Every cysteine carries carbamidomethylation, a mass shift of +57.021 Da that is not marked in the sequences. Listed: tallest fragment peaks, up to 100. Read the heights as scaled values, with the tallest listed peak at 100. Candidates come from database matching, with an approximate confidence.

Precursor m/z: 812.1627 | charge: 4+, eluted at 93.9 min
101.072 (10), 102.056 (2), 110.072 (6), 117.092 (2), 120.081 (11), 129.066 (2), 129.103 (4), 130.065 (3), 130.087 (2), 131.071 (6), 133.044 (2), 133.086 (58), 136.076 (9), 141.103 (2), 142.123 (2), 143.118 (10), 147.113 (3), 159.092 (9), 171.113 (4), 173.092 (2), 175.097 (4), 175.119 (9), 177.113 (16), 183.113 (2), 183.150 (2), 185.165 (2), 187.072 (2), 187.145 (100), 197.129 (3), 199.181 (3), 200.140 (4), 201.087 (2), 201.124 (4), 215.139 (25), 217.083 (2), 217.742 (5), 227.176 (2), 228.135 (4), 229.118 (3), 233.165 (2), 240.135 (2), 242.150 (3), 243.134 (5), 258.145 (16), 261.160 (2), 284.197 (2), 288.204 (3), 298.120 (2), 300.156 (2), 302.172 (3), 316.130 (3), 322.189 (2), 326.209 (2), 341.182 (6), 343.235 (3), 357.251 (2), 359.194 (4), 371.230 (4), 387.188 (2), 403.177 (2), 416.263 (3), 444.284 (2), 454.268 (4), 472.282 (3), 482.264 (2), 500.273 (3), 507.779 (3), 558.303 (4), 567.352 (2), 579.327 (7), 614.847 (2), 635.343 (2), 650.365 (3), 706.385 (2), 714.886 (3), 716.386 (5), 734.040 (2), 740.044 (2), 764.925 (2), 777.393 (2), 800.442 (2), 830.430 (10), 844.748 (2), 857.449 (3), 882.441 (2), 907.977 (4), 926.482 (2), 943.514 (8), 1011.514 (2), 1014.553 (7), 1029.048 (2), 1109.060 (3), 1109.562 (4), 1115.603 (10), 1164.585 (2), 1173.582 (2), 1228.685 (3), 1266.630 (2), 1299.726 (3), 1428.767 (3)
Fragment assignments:
y1 +R	175.119
y2 +I	288.204
y3 +Q	416.263
y4 +Y	579.327
y5 +H	716.386
y6 +N	830.430
y7 +L	943.514
y8 +A	1014.553
y8(2+)	507.779
y9 +T	1115.603
y9(2+)	558.303
y10 +L	1228.685
y10(2+)	614.847
y11 +A	1299.726
y11(2+)	650.365
y12 +E	1428.767
y12(2+)	714.886
y15(2+) +DAV	857.449
y16(2+) +T	907.977
y17(2+) +K[+114.0429]	1029.048
y18(2+) +C	1109.060
y19(2+) +E	1173.582
y20(2+) +W	1266.630
y20(3+)	844.748
b2 +TL	215.139
b3 +S	302.172
b4 +G	359.194
b5 +L	472.282
y7-NH3	926.482
y19-H2O(2+)	1164.585
b2-H2O	197.129
b4-H2O	341.182
b5-H2O	454.268
b6-H2O	567.352
b9-H2O	1011.514
a2	187.145
a5	444.284
int. GL-CO	143.118
int. GL	171.113
int. TA	173.092
int. LS-H2O	183.113
int. DA	187.072
int. LL-CO	199.181
int. LN-CO	200.140
int. EA	201.087
int. LS	201.124
int. TD	217.083
int. LL	227.176
int. LN	228.135
int. VE	229.118
int. LSG-H2O	240.135
int. QI	242.150
int. LE	243.134
int. LSG	258.145
int. GLL	284.197
int. EW-H2O	298.120
int. AVE	300.156
int. EW	316.130
int. LSGL	371.230
int. TDAV	387.188
int. CK[+114.0429]	403.177
immonium Q	101.072
immonium E	102.056
immonium H	110.072
immonium C(cam)	133.044
immonium Y	136.076
immonium W	159.092
y18(2+) iso1	1109.562
First choice: TLSGLLEWECK[+114.0429]TDAVEALTALNHYQIR
Confidence in the match: 99%
Alternatives: none
PTMs: a diglycine remnant of ubiquitin on K11
Elemental formula: C142H225N39O46S
Theoretical neutral mass: 3244.6187 Da
Explained intensity: 72%
Backbone bonds with an ion: 22 of 26
Organism: Homo sapiens
Order not shown by the fragments: T1-L2, L6-E7, D13-V15

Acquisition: The sample originates from Homo sapiens. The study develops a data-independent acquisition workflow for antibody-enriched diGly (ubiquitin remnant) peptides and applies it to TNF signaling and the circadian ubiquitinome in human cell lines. The sample: strain: U2OS; material: cells; treatment: MG132 (proteasome inhibitor); dose: 10 µM; time: 4 h; medium: DMEM with 10% fetal bovine serum; extract: diGly (K-ε-GG) antibody enrichment; fraction: pool P1. Proteins were digested with trypsin. Acquisition: HCD on Q Exactive.